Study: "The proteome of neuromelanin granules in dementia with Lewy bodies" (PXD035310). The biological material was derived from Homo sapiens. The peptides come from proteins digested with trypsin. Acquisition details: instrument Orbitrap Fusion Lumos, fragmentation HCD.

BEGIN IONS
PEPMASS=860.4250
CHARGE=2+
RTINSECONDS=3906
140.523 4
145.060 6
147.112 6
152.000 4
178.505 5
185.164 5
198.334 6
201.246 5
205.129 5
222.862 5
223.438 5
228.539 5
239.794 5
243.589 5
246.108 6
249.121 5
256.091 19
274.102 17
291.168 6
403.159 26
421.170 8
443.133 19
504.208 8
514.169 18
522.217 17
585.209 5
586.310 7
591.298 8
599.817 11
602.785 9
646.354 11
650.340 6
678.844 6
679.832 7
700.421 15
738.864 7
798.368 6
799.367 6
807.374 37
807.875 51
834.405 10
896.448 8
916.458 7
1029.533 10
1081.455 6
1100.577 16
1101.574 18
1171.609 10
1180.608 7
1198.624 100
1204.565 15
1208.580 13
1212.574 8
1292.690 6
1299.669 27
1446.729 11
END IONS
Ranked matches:
  (cam)-DTFTPSGQEPILTEK, outside chance
Assigned peaks: a1 145.060 | y1 147.112 | a2 246.108 | int TF 249.121 | b2-H2O 256.091 | b2 274.102 | b3-H2O 403.159 | b3 421.170 | b4-H2O 504.208 | b4 522.217 | y11-NH3^2+ 591.298 | y11^2+ 599.817 | y12^2+ 650.340 | y6 700.421 | y10 1101.574 | y11-H2O 1180.608 | y11 1198.624 | y12 1299.669 | y13 1446.729